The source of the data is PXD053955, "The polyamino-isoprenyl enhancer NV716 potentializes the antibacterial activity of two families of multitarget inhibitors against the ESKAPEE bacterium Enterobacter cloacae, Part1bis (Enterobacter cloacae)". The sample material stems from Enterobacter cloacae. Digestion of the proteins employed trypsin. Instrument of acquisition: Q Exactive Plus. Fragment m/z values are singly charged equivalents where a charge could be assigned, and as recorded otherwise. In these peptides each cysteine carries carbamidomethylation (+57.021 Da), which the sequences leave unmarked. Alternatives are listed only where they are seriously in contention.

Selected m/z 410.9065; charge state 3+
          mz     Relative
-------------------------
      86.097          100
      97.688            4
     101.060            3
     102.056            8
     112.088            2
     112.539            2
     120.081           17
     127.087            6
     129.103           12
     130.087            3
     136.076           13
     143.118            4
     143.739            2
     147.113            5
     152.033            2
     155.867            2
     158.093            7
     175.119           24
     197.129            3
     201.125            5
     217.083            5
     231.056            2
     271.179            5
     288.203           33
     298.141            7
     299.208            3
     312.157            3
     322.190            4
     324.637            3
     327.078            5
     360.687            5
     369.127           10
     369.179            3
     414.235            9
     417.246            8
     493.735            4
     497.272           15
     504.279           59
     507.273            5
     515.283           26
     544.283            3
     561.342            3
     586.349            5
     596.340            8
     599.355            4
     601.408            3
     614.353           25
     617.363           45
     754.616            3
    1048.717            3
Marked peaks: 86.097: imm L/I | 504.279: y4 | 617.363: y5 | 288.203: y2 | 515.283: b5 | 614.353: b6 | 175.119: y1 | 497.272: b5-H2O | 414.235: b4 | 102.056: imm E | 417.246: y3 | 596.340: b6-H2O | 158.093: y1-NH3 | 271.179: y2-NH3 | 201.125: internal TV | 217.083: internal DT | 599.355: y5-H2O | 299.208: b3 | 112.088: imm R-NH3
Potential peptides: {"KGIDTVLSELR": "confident, 99%"}
Molecular formula: C53H95N15O18; Intensity explained: 73%; Bonds covered: 8 of 10; Protein match: Large ribosomal subunit protein bL28 (rpmB, A0A094ZZS5); Protein's organism: Enterobacter cloacae; Neutral mass: 1229.698 Da